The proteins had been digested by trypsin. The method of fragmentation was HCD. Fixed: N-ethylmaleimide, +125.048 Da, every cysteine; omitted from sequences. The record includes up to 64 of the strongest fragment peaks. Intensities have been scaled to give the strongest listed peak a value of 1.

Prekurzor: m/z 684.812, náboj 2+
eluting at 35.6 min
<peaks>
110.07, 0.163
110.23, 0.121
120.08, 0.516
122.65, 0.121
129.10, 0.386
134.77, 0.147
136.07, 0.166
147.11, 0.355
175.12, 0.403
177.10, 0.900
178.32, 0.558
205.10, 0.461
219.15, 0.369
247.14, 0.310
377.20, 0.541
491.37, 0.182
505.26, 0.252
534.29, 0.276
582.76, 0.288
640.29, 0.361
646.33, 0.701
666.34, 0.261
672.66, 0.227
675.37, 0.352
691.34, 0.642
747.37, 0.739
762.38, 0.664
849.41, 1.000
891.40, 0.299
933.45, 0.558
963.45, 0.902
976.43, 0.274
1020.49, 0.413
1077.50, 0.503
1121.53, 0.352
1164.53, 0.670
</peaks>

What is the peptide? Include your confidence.
GFSNNSAWQTEK
Conf.: 99%

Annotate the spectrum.
147.11 → y1
377.20 → y3
505.26 → y4
691.34 → y5
762.38 → y6
849.41 → y7
963.45 → y8
1077.50 → y9
1164.53 → y10
582.76 → y10^2
205.10 → b2
129.10 → y1-18
177.10 → a2
120.08 → imm F